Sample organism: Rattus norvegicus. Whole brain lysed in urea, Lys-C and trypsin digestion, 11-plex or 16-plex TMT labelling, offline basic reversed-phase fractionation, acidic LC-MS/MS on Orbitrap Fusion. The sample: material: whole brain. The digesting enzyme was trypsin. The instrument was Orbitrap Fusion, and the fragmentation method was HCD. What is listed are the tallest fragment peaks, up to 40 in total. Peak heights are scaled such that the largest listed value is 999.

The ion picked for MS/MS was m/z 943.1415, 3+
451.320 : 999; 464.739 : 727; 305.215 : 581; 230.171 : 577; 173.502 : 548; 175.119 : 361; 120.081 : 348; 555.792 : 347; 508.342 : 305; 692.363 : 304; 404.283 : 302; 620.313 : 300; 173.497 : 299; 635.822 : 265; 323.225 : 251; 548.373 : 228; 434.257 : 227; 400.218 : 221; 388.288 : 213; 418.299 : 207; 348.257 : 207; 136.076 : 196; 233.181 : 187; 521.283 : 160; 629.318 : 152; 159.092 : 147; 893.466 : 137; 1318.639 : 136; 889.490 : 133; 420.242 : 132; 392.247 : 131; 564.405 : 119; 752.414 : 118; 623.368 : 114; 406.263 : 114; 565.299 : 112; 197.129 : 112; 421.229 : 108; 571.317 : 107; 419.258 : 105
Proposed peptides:
  [TMTpro]-VSNSGGSMSVSLVADENPFAQSALR - possible
Neutral mass: 2826.403 Da
Fragment ions:
| m/z | ion |
|---|---|
| 120.081 | F immonium |
| 175.119 | y1 |
| 305.215 | whole tag |
| 404.283 | b1 |
| 889.490 | y8 |
| 893.466 | b7 |
| 1318.639 | y12 |